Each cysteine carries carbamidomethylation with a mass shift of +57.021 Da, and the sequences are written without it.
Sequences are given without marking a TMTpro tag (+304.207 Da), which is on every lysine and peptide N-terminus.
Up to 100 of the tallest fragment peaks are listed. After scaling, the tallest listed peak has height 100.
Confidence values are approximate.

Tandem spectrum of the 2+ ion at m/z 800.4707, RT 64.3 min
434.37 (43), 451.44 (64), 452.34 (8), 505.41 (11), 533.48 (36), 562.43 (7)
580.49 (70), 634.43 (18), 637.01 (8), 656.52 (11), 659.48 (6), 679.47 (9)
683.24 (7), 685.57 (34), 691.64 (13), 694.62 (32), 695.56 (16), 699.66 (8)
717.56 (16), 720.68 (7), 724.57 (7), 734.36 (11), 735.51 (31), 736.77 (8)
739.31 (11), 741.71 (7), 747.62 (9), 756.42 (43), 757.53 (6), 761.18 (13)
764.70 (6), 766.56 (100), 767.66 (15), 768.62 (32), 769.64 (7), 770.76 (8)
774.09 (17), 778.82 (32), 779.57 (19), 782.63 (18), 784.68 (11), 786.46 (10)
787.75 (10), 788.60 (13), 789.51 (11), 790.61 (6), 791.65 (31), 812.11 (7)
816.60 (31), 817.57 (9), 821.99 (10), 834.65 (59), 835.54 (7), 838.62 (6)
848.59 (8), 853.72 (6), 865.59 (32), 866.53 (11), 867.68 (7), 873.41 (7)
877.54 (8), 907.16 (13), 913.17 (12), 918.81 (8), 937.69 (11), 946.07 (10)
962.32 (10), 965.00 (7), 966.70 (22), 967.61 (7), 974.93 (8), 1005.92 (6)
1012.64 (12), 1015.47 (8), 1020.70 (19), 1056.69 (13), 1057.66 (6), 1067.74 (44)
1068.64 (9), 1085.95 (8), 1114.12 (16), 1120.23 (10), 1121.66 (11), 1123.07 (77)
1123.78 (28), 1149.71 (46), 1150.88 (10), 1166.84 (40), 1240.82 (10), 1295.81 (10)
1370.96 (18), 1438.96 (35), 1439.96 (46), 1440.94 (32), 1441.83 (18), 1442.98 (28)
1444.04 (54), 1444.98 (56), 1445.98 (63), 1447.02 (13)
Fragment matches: 451.44 = y1, 580.49 = y2, 766.56 = y3, 865.59 = y4, 966.70 = y5, 1067.74 = y6, 1166.84 = y7, 434.37 = b1, 533.48 = b2, 634.43 = b3, 735.51 = b4, 834.65 = b5, 1020.70 = b6, 1149.71 = b7, 562.43 = y2-H2O, 848.59 = y4-NH3, 717.56 = b4-H2O, 816.60 = b5-H2O, 505.41 = a2, 791.65 = precursor-H2O(2+), 452.34 = y1 iso1, 767.66 = y3 iso1, 817.57 = b5-H2O iso1, 835.54 = b5 iso1, 866.53 = y4 iso1, 967.61 = y5 iso1, 1068.64 = y6 iso1, 1150.88 = b7 iso1
Best candidate: EVTTVWEK
Reliability: 99%
Modifications: only the fixed ones | Molecular formula: C61[13C]14H120N12[15N]4O21 | Precursor error: +6.5 ppm | Share of listed intensity explained: 41% | Cleavages seen: 7 of 7 | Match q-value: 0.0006 | Source protein: TBC1 domain family member 1 (TBC1D1, Q86TI0) | Organism: Homo sapiens | Measured neutral mass: 1598.927 Da | Order taken from the database: none

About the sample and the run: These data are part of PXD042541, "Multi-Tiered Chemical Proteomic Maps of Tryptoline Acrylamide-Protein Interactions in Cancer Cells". The sample under study is from Homo sapiens. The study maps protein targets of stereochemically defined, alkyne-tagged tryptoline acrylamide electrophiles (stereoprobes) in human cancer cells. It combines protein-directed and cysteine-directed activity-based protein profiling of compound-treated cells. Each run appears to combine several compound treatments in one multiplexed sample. Sample details: strain: Ramos; material: cells. Protease for the digest: trypsin. Fragmentation type: CID. MS2 resolution: low (0.5 m/z tolerance).